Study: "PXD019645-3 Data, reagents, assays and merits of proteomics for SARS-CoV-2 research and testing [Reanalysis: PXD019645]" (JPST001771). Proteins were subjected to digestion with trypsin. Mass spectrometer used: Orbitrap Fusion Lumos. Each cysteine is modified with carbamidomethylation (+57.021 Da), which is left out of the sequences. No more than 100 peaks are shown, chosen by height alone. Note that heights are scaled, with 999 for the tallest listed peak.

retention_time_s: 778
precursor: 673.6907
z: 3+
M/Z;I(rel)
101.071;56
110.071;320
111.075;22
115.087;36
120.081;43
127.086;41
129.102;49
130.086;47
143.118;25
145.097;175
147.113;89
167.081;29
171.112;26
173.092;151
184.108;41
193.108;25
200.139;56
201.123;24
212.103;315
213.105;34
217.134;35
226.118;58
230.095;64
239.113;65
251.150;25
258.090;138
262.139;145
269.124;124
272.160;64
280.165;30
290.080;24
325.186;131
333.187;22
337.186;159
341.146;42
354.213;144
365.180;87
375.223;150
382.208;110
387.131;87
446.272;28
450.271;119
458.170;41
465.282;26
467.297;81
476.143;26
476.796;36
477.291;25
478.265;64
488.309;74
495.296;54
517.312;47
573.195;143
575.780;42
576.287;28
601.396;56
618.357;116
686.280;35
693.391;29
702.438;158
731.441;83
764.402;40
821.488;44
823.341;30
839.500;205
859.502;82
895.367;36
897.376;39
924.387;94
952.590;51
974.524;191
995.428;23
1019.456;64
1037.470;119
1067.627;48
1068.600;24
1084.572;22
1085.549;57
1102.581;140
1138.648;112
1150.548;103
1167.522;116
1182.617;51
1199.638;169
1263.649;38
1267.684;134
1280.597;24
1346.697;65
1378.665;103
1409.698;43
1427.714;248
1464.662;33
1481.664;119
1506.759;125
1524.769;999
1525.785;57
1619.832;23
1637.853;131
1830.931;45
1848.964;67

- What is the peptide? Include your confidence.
  LGPNLPCEADIHTLILDK
Confidence: 99%

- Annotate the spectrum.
  imm H (110.07), imm H isotope (111.08), y1-H2O (129.10), y1-NH3 (130.09), a2 (143.12), y1 (147.11), b2 (171.11), PN-CO internal (184.11), PN internal (212.10), PN internal isotope (213.11), PC-CO internal (230.10), HT internal (239.11), IH internal (251.15), PC internal (258.09), y2 (262.14), GPN internal (269.12), CE internal (290.08), PNL internal (325.19), a4 (354.21), b4-NH3 (365.18), y3 (375.22), b4 (382.21), PCE internal (387.13), PCEA internal (458.17), IHTL internal (465.28), a5 (467.30), CEAD internal (476.14), y8²⁺ (476.80), b5-NH3 (478.27), y4 (488.31), b5 (495.30), PCEAD internal (573.20), y5 (601.40), PCEADI internal (686.28), y6 (702.44), y7-H2O (821.49), y7 (839.50), y8 (952.59), y10 (1138.65), y11 (1267.68), y12-H2O (1409.70), y12 (1427.71), y13-H2O (1506.76), y13 (1524.77), y13 isotope (1525.79), y14-H2O (1619.83), y14 (1637.85), y16-H2O (1830.93), y16 (1848.96)

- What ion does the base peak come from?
  m/z 1524.769 = y13; the last 13 residues (PCEADIHTLILDK), charge 1+.